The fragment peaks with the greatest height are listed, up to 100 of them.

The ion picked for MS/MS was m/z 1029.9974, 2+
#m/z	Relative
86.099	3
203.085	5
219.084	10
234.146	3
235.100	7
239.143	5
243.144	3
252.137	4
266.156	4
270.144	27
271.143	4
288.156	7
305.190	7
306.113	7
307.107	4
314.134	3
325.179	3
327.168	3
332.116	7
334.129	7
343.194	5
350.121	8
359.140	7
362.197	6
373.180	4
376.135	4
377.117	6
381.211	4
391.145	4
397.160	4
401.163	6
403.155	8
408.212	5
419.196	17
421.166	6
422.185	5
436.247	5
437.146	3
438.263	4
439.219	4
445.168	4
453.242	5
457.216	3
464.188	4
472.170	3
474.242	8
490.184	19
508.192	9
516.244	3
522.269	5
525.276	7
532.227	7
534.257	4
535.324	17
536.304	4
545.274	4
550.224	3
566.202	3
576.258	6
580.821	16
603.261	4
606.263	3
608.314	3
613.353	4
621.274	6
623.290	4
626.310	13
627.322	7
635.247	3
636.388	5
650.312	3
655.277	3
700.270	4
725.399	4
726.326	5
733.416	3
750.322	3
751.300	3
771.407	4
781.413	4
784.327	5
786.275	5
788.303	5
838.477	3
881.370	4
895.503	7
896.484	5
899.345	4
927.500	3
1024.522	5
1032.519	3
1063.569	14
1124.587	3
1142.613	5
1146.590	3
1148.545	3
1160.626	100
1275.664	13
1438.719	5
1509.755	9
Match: LSSMMAYDPPAGLVTYGASK (prob. 99%)
Modifications: none; Molecular formula: C91H143N21O29S2; Monoisotopic mass: 2057.9802 Da; Share of listed intensity explained: 56%; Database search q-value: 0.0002; Organism: Apis mellifera; Neutral mass: 2057.980 Da; Cleavage: one end was not made by the enzyme; Residues whose order the peaks leave open: L1-S3, P10-A11, S19-K20
Fragment matches:
immonium L/I: 86.10
internal MA: 203.09
internal SM: 219.08
y2: 234.15
b3-H2O: 270.14
b3-H2O isotope: 271.14
b3: 288.16
y3: 305.19
internal SSM: 306.11
internal MMA: 334.13
internal SMM: 350.12
y4: 362.20
b4: 419.20
internal SSMM: 437.15
y5: 525.28
b5-H2O: 532.23
internal PPAGLV: 535.32
b5: 550.22
y12++: 580.82
b6-H2O: 603.26
y6-H2O: 608.31
b6: 621.27
y6: 626.31
y6 isotope: 627.32
y7: 725.40
b7: 784.33
y8: 838.48
b8-H2O: 881.37
y9: 895.50
b8: 899.35
y11: 1063.57
y12-H2O: 1142.61
y12: 1160.63
y13: 1275.66
y14: 1438.72
y15: 1509.76

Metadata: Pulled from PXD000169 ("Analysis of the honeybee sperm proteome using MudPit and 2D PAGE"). Sample organism: Apis mellifera. Experimental condition: material: sperm; time: adult male, 2-3 weeks after emergence; method: MudPIT, strong cation exchange then C18, Agilent QTOF. Enzyme used for proteolysis: trypsin.